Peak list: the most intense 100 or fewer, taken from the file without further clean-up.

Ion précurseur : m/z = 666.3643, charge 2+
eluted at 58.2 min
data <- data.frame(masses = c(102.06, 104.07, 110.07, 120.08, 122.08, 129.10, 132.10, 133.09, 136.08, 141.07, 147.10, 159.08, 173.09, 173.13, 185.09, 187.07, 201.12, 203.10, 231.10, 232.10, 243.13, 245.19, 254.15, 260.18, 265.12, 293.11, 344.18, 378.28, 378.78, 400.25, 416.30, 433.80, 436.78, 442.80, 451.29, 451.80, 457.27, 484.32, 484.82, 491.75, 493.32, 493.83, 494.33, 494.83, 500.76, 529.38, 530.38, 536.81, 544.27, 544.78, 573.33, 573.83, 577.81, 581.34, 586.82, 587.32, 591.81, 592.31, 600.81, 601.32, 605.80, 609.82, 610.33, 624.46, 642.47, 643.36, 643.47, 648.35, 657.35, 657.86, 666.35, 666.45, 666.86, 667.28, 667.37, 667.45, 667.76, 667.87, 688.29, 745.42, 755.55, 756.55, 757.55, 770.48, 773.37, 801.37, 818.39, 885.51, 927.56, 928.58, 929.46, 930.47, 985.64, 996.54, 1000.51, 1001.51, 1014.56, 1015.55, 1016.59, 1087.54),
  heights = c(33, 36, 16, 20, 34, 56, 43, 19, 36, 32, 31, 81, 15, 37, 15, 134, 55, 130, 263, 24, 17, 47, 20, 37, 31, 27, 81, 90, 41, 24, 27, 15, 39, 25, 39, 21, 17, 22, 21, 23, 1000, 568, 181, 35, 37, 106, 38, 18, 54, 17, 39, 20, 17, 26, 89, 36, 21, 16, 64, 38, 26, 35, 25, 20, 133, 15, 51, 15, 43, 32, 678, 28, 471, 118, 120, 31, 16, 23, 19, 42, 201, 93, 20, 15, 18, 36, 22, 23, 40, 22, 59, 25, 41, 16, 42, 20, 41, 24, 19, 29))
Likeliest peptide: GEEDTRLKASLL
Chance of being right: 99%
Other candidates: none
Formula: C56H98N16O21 | Matched intensity: 15% | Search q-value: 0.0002 | From protein: Kinetochore protein Spc24 (SPC24, Q8NBT2) | Location: 91-102 | Taxon: Homo sapiens | Order not shown by the fragments: G1-E2, E3-D4, T5-R6
Fragment assignments:
m/z 187.07: b_2
m/z 159.08: a_2
m/z 600.81: b_11++
m/z 929.46: b_8
m/z 544.27: b_10++
m/z 245.19: y_2
m/z 132.10: y_1
m/z 657.35: p-H2O++
m/z 1000.51: b_9
m/z 451.29: y_8++
m/z 573.33: y_10++
m/z 601.32: b_11++ M+1
m/z 500.76: b_9++
m/z 801.37: b_7
m/z 102.06: E immonium
m/z 657.86: p-H2O++ M+1
m/z 1087.54: b_10
m/z 491.75: b_9-H2O++
m/z 451.80: y_8++ M+1
m/z 591.81: b_11-H2O++
m/z 1001.51: b_9 M+1
m/z 573.83: y_10++ M+1
m/z 688.29: b_6
m/z 773.37: a_7
m/z 544.78: b_10++ M+1
m/z 592.31: b_11-H2O++ M+1

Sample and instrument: Sample species: Homo sapiens. Sample conditions: strain: HMy2.C1R transfected with HLA-B*40:02; material: B lymphoblastoid cells; extract: HLA class I-bound peptides (W6/32 immunoaffinity, acid elution). These are peptides measured without any protease digest. Precursors were fragmented using HCD; instrument: Q Exactive.